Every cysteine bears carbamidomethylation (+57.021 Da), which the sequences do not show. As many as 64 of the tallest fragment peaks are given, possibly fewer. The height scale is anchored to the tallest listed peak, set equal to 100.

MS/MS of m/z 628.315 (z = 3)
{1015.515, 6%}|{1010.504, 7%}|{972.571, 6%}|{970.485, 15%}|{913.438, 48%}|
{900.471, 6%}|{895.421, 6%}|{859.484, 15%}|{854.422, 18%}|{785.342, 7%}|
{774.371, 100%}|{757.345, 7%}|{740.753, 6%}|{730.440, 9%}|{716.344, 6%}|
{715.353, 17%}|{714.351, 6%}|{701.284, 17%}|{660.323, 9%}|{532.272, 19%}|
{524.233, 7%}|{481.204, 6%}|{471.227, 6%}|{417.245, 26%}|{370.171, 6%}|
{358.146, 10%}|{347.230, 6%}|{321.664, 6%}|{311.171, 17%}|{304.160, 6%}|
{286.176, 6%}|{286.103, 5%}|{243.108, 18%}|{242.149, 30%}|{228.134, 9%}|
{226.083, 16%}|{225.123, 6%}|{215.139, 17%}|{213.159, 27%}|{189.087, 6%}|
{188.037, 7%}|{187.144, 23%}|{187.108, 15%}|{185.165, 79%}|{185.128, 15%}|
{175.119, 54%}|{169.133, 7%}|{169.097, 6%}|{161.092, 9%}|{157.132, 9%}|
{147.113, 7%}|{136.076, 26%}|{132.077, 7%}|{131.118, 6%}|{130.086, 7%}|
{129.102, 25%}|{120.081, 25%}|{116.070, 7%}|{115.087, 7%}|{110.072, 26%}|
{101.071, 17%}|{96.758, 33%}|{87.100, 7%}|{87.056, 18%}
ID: IVYGHLDDPVNQDIER
P(correct): 99%
Other candidates: none
Modifications: none | Elemental formula: C82H127N23O28 | Calculated mass: 1881.9221 Da | Share of listed intensity explained: 53% | Cleavages seen: 8 of 15 | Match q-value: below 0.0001 | Neutral mass: 1881.923 Da | Order taken from the database: I1-V2, Y3-D8, P9-V10
Peak assignments: immonium N = 87.056, immonium Q = 101.071, immonium H = 110.072, immonium Y = 136.076, y1 = 175.119, a2 = 185.165, b2 = 213.159, int NQ = 243.108, y2 = 304.160, int PVN = 311.171, y5-H2O 2+ = 321.664, y3 = 417.245, int HLDD = 481.204, y4 = 532.272, y5 = 660.323, y6-NH3 = 757.345, y6 = 774.371, b8-H2O = 895.421, b8 = 913.438, y8 = 970.485

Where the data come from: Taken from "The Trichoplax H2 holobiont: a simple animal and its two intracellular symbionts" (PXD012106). Biological source: Trichoplax sp. H2. The sample: material: whole animals. enzyme=trypsin. Mass spectrometer: Q Exactive. Fragmentation method: HCD.